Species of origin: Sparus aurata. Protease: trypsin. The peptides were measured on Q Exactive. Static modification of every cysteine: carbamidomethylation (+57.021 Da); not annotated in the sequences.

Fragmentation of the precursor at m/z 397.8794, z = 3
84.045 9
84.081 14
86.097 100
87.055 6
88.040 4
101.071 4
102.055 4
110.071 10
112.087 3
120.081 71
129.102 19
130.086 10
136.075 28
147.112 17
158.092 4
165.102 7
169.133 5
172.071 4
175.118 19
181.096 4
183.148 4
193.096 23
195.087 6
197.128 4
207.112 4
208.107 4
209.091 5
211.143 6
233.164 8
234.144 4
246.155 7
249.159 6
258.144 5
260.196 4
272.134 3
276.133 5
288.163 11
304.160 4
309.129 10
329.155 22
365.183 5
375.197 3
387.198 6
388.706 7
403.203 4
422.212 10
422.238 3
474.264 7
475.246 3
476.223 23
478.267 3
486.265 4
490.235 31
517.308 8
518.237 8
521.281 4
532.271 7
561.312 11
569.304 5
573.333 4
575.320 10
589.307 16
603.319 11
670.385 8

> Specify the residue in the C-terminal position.
The residue is arginine (R).

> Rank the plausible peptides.
RGDFLISNNR (near certain, 99%)

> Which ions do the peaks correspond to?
{"175.118": "y1 +R", "403.203": "y3 +NN", "490.235": "y4 +S", "603.319": "y5 +I", "329.155": "b3 +RGD", "476.223": "b4 +F", "589.307": "b5 +L", "158.092": "y1-NH3", "272.134": "y2-NH3", "561.312": "a5", "86.097": "imm L/I", "87.055": "imm N", "88.040": "imm D", "112.087": "imm R-NH3", "120.081": "imm F"}